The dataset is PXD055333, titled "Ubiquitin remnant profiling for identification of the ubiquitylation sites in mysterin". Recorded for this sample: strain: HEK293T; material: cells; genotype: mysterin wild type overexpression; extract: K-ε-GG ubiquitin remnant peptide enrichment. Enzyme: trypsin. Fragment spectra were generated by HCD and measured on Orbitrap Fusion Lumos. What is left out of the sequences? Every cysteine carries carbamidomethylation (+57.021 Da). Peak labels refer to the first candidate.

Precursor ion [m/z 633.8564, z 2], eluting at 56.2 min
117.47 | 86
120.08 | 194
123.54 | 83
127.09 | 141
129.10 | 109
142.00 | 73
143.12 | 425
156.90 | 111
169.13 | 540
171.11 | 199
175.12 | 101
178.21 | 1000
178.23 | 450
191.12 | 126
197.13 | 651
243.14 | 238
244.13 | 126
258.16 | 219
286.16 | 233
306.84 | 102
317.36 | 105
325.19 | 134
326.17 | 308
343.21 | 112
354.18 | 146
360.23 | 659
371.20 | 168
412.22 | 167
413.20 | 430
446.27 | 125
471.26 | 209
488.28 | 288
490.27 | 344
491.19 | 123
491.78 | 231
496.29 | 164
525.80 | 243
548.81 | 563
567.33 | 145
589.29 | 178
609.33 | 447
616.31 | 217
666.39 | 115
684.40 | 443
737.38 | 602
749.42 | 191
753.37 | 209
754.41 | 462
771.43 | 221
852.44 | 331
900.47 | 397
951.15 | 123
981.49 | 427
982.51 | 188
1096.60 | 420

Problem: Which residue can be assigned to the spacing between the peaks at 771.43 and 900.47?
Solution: The difference is 129.04, which corresponds to glutamate (E), residue mass 129.04.

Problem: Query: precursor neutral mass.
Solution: The calculation (m/z − 1.00728) × 2 returns 1265.698 Da.

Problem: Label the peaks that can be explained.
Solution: a2 = 143.12, b2 = 171.11, PVQ internal = 325.19, PVE internal = 326.17, y2 = 360.23, SPVQ internal = 412.22, PVES internal = 413.20, y3-17 = 471.26, y3 = 488.28, y9^2 = 548.81, PVESPV internal = 609.33, y5 = 684.40, y6-17 = 754.41, y6 = 771.43, y7 = 900.47, y8-17 = 982.51, y9 = 1096.60

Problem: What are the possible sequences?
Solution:
* AVPVESPVQK(gg)V [99%]